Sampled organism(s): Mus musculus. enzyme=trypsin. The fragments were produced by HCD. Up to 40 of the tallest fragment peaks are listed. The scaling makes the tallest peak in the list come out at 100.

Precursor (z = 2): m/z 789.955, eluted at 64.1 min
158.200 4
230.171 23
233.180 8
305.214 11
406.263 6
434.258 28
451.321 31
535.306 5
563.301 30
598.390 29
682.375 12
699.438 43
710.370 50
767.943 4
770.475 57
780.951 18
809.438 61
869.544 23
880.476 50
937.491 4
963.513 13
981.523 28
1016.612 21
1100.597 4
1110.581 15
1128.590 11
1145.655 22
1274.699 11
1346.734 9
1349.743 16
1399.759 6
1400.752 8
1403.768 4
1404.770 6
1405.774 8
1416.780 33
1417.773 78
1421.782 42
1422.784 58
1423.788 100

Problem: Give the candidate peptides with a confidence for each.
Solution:
- [TMTpro]-EEFVATFK[TMTpro] (0.99)

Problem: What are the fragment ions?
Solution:
305.214 → intact tag
406.263 → a1
434.258 → b1
451.321 → y1
535.306 → a2
563.301 → b2
598.390 → y2
682.375 → a3
699.438 → y3
710.370 → b3
770.475 → y4
780.951 → precursor-H2O(2+)
809.438 → b4
869.544 → y5
880.476 → b5
963.513 → b6-H2O
981.523 → b6
1016.612 → y6
1100.597 → a7
1110.581 → b7-H2O
1128.590 → b7
1145.655 → y7

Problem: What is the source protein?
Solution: Neurexin-2 (Nrxn2, E9Q7X7), residues 286 to 293; it is shared, with other genes numbering 1.

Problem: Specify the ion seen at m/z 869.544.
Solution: That peak, m/z 869.544, is y5: the last 5 residues (VATFK), charge 1+.

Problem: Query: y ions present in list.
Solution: y1, y2, y3, y4, y5, y6 and y7.